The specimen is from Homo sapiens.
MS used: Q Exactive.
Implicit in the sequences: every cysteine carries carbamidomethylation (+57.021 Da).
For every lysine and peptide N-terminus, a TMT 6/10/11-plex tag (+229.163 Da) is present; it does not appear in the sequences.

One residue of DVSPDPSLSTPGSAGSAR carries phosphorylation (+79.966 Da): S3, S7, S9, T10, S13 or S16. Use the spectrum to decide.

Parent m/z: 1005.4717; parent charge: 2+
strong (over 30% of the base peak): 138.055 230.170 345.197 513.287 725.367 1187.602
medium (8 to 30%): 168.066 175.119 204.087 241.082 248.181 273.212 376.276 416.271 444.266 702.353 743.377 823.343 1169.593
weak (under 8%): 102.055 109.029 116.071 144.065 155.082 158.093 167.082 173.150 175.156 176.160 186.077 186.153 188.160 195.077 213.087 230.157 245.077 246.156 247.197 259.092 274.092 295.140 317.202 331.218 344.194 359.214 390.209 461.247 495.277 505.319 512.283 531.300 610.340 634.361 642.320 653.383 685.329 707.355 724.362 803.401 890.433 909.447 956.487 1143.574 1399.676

The observation of b5 at 823.343, y13 at 1187.602 and y15 at 1399.676 is consistent with S3 and inconsistent with S7. Ion evidence (b5 at 823.343, y13 at 1187.602 and y15 at 1399.676) fits S3, not S9. The modification must be on S3, not on T10, to fit b5 at 823.343, y13 at 1187.602 and y15 at 1399.676. The modification resides on S3; written in full, DVS[Phospho]PDPSLSTPGSAGSAR.

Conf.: 0.99
Peak labels: y1 = 175.119; y2 = 246.156; y4 = 390.209; y5 = 461.247; y8 = 702.353; y9 = 803.401; y10 = 890.433; y13 = 1187.602; y15 = 1399.676; b1 = 345.197; b2 = 444.266; b5 = 823.343; y1-NH3 = 158.093; y8-NH3 = 685.329; y13-H2O = 1169.593; b3-H3PO4 = 513.287; b4-H3PO4 = 610.340; b5-H3PO4 = 725.367; b7-H3PO4 = 909.447; a1 = 317.202; a2 = 416.271; prec-H3PO4^2 = 956.487; int(PG) = 155.082; int(PD) = 213.087; intact tag = 230.170